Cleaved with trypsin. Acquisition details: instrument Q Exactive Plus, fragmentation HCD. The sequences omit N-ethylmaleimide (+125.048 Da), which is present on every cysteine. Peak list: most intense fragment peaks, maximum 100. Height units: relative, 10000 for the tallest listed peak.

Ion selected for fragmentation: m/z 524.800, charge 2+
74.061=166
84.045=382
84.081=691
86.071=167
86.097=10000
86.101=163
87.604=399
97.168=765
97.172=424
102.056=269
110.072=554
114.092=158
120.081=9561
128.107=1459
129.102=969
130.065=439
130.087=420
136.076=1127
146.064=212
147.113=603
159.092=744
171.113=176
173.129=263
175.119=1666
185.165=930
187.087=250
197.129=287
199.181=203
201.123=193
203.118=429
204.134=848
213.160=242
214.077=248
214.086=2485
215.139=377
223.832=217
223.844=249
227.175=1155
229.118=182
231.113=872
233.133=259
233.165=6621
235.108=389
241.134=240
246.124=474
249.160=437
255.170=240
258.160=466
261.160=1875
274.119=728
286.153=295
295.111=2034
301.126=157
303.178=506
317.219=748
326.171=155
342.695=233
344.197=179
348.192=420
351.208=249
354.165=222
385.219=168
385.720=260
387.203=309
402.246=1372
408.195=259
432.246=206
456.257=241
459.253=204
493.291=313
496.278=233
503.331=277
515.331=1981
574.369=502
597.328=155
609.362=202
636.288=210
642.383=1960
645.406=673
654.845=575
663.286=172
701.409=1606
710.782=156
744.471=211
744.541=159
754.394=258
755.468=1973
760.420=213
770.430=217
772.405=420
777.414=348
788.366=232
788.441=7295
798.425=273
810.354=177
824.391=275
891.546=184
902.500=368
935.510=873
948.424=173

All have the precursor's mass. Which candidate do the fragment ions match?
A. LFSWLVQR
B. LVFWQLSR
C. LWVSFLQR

Selected: A, LFSWLVQR. Totals of matched b and y ions: 10 for A, 3 for B and 3 for C.

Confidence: 99%
Explained peaks: 84.05 [Q-NH3 immonium]; 86.10 [L/I immonium]; 120.08 [F immonium]; 159.09 [W immonium]; 175.12 [y1]; 185.17 [internal LV-CO]; 213.16 [internal LV]; 233.17 [a2]; 235.11 [internal FS]; 246.12 [internal SW-CO]; 261.16 [b2]; 274.12 [internal SW]; 286.15 [y2-NH3]; 303.18 [y2]; 342.70 [y5-NH3++]; 348.19 [b3]; 351.21 [y5++]; 385.22 [y3-NH3]; 385.72 [y6-H2O++]; 387.20 [internal SWL]; 402.25 [y3]; 459.25 [y7-H2O++]; 515.33 [y4]; 701.41 [y5]; 770.43 [y6-H2O]; 788.44 [y6]; 935.51 [y7]
Likely also present: FM[Oxidation]LPLDGLK, 2+, precursor 525.29. Ions: 147.11 [y1]; 295.11 [b2]; 317.22 [y3]; 408.20 [b3]; 432.25 [y4]; 642.38 [y6]; 755.47 [y7]; 902.50 [y8]